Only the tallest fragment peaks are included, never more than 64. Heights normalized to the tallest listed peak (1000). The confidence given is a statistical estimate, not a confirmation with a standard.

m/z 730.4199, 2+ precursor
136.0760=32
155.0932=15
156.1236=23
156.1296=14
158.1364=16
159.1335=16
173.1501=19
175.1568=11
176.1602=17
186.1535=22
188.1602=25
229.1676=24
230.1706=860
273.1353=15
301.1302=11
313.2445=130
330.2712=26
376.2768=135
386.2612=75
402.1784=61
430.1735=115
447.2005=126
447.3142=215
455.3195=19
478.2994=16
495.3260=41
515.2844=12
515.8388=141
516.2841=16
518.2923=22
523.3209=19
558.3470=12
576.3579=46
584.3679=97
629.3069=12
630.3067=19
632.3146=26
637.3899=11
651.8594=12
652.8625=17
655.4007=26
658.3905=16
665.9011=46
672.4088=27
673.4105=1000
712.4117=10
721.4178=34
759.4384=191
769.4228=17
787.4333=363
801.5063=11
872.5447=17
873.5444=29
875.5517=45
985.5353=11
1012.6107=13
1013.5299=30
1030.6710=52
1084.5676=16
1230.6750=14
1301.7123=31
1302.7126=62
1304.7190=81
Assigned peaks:
mz,ion
136.0760,imm. Y
230.1706,intact tag
273.1353,internal YH-CO
301.1302,internal YH
376.2768,y1
402.1784,a3
430.1735,b3
447.3142,y2
455.3195,internal K(tmt)P
495.3260,internal HK(tmt)
515.8388,y5^2
558.3470,y3-H2O
576.3579,y3
584.3679,y6^2
655.4007,y4-H2O
658.3905,internal YHK(tmt)
665.9011,y7^2
673.4105,y4
721.4178,parent-H2O^2
759.4384,a4
769.4228,b4-H2O
787.4333,b4
985.5353,a6
1013.5299,b6
1030.6710,y5
1084.5676,b7
Suggested sequence: (ac)-SYHK(tmt)PEAK(tmt), 99%
PTMs: acetylation on the N-terminus, a TMT 6/10/11-plex tag on K4 and a TMT 6/10/11-plex tag on K8; Chemical formula: C61[13C]8H108N14[15N]2O18; Precursor mass error: +1.1 ppm; Matched intensity: 77%; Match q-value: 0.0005; From protein: transketolase (Tkt, Q9VHN7); Location: 2-9; Organism: Drosophila melanogaster; Measured neutral mass: 1458.825 Da; Residues whose order the peaks leave open: none

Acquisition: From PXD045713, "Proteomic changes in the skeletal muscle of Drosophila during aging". Species: Drosophila melanogaster. Sample details: run type: fraction series; strain: w1118; material: thorax (skeletal muscle), male; mixed conditions: age 1 week and 8 weeks; fraction: 13. Proteins were cut into peptides with trypsin. MS instrument: Orbitrap Fusion | fragmentation: HCD.